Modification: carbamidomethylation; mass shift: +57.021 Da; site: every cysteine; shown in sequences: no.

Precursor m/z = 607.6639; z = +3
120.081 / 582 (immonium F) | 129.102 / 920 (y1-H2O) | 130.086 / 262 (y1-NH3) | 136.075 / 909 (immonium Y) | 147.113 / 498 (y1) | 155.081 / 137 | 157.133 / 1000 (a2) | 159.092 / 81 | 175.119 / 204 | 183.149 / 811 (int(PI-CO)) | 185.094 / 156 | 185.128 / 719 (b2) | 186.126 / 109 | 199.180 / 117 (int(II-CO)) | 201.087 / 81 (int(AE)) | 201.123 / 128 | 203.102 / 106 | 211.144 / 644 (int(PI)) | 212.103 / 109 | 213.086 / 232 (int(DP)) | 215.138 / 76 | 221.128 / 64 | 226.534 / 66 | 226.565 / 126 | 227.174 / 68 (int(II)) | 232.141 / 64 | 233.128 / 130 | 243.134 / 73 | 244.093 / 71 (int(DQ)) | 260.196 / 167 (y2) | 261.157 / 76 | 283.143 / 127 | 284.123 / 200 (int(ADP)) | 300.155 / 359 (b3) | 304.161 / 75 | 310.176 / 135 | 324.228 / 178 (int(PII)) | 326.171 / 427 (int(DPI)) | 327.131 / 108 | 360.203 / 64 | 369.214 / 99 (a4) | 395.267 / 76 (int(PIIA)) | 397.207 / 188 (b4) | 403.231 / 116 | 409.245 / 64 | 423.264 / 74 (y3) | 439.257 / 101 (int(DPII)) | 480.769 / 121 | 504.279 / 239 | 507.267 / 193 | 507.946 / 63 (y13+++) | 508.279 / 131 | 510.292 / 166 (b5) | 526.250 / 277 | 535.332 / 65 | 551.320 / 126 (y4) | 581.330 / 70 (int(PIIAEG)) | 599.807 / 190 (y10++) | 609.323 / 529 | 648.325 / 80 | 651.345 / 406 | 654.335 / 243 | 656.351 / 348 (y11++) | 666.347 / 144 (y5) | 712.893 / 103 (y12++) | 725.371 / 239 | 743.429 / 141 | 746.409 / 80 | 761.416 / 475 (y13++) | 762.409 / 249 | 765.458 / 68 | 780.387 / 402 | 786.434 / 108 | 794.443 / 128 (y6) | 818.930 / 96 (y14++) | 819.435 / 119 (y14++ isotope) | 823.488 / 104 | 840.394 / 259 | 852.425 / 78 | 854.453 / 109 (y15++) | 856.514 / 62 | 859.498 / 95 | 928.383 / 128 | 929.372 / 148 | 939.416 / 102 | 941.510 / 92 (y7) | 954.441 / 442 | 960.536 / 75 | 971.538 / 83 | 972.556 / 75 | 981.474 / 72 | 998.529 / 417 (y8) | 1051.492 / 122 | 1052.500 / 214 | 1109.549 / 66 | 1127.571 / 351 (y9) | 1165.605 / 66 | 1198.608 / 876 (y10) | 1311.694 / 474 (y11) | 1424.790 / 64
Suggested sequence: IADPIIAEGFKDQYLK (99%)
Molecular formula: C85H133N19O25; Calculated mass: 1819.9720 Da; Precursor mass error: -1.2 ppm; Explained intensity: 62%; Bonds covered: 15 of 15; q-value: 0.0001; Protein match: Response regulator containing a CheY-like receiver domain and an HD-GYP domain (Ferpe_1882, H9UEI8); Residues: 225-240; Taxon: Fervidobacterium pennivorans

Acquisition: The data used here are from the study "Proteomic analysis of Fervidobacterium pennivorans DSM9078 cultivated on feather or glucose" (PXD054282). Biological source: Fervidobacterium pennivorans DSM 9078. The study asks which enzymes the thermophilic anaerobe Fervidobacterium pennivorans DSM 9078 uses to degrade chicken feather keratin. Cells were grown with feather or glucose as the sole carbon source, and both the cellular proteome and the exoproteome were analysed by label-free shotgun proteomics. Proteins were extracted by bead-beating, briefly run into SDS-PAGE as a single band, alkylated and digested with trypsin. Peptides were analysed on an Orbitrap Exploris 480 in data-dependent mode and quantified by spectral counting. The sample: strain: DSM 9078; genome: CP003260. Cleaved with trypsin. Instrument: Orbitrap Exploris 480.